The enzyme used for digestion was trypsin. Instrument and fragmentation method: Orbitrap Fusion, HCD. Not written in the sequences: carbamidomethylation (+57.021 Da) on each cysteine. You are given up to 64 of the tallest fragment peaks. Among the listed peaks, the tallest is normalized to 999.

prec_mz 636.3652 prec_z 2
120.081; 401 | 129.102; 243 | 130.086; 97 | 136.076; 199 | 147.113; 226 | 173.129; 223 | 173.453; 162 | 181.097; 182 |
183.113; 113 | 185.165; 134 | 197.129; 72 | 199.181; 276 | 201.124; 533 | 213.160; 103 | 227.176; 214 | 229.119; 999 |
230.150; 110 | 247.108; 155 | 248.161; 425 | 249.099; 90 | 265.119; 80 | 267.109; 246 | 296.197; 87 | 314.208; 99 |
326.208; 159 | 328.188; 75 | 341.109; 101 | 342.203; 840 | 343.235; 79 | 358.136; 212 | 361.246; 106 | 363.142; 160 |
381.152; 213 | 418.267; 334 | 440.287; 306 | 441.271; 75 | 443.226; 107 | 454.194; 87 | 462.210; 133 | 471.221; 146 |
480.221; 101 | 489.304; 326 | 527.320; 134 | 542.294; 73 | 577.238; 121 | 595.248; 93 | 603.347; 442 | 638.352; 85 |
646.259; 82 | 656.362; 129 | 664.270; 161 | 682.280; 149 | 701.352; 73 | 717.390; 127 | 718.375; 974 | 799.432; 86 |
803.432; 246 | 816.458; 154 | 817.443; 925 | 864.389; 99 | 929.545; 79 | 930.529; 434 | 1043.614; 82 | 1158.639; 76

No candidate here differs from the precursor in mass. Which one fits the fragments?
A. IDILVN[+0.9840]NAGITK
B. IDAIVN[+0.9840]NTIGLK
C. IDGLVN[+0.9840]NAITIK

A (IDILVN[+0.9840]NAGITK). b and y ions matched to peaks: 13 for A, 4 for B and 5 for C.

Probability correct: 95%
Peak labels:
129.102 → y1-H2O
130.086 → y1-NH3
147.113 → y1
185.165 → int LV-CO
199.181 → int IL-CO
201.124 → a2
213.160 → int LV
227.176 → int IL
229.119 → b2
230.150 → y2-H2O
248.161 → y2
314.208 → a3
328.188 → int LVN[+0.9840]
342.203 → b3
343.235 → y3-H2O
358.136 → int N[+0.9840]NAG
361.246 → y3
418.267 → y4
441.271 → int DILV
489.304 → y5
603.347 → y6
701.352 → y7-NH3
718.375 → y7
799.432 → y8-H2O
817.443 → y8
930.529 → y9
1043.614 → y10
1158.639 → y11